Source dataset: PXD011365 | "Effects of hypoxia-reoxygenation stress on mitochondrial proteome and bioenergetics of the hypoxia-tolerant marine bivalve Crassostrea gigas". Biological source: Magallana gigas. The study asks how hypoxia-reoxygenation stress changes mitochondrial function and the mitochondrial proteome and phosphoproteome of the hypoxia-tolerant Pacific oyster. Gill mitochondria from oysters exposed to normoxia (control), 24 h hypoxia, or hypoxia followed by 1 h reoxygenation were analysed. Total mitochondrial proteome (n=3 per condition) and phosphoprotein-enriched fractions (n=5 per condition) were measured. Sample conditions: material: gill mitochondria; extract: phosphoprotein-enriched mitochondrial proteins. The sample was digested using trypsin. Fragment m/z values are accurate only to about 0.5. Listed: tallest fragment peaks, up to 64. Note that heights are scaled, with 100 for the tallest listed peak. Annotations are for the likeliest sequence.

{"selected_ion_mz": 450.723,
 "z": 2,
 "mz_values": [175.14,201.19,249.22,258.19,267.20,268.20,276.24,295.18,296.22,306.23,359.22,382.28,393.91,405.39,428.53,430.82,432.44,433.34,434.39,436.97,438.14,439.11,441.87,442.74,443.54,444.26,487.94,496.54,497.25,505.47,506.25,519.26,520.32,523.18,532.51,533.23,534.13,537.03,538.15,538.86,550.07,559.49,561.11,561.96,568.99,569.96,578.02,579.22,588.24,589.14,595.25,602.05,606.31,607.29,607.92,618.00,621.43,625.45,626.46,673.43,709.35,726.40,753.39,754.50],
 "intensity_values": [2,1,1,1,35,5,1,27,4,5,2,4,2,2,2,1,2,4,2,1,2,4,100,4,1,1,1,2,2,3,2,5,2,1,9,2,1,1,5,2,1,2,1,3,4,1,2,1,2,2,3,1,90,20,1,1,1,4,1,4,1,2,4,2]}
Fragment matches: 175.14 is y_1; 306.23 is y_2; 519.26 is y_4; 606.31 is y_5; 753.39 is y_6; 295.18 is b_2; 382.28 is b_3; 595.25 is b_5; 588.24 is y_5-H2O; 267.20 is a_2; 441.87 is precursor-H2O++; 520.32 is y_4 isotope; 607.29 is y_5 isotope; 754.50 is y_6 isotope
Putative IDs: {"FFSNVMR": 0.99}
Molecular formula: C41H61N11O10S
Matched intensity: 73%
Bonds covered: 5 of 6
Neutral mass: 899.431 Da
Order taken from the database: N4-V5